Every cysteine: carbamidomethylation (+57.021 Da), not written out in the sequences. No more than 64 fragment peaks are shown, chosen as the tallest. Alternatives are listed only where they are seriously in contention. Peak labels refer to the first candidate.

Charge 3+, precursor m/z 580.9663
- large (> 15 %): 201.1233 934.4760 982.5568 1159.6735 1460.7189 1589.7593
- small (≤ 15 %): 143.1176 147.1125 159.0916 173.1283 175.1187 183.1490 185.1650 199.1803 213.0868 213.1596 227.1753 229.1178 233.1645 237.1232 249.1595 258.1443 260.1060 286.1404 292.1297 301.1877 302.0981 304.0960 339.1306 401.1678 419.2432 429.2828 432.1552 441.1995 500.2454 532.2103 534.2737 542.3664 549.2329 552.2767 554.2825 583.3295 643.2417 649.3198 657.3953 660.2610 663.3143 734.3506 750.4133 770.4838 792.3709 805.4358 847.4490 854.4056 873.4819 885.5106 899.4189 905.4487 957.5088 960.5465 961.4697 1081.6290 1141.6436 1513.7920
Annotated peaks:
y1+ +K	147.1125
y3+ +GP	301.1877
y4+ +K	429.2828
y5+ +I	542.3664
y6+ +D	657.3953
y7+ +L	770.4838
y8+ +D	885.5106
y9+ +P	982.5568
y10+ +V	1081.6290
b2+ +VE	229.1178
b3+ +G	286.1404
b4+ +D	401.1678
b5+ +M	532.2103
b6+ +Q	660.2610
b6-NH3+	643.2417
a2+	201.1233
a3+	258.1443
int(EGD)	302.0981
int(GDM)	304.0960
int(GDMQ)	432.1552
int(PDLD)	441.1995
int(PDLDI)	554.2825
Candidate peptides:
  VEGDMQVPDLDIKGPK: 0.99
Modifications: none
Molecular formula: C75H125N19O26S
Organism: Homo sapiens

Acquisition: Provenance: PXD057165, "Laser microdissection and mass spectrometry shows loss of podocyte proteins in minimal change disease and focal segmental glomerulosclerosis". This sample is of Homo sapiens origin. Experimental condition: material: kidney glomeruli (laser-microdissected, FFPE biopsy); clinical group: membranous nephropathy. Proteins were cut into peptides with trypsin. Mass spectrometer used: Q Exactive.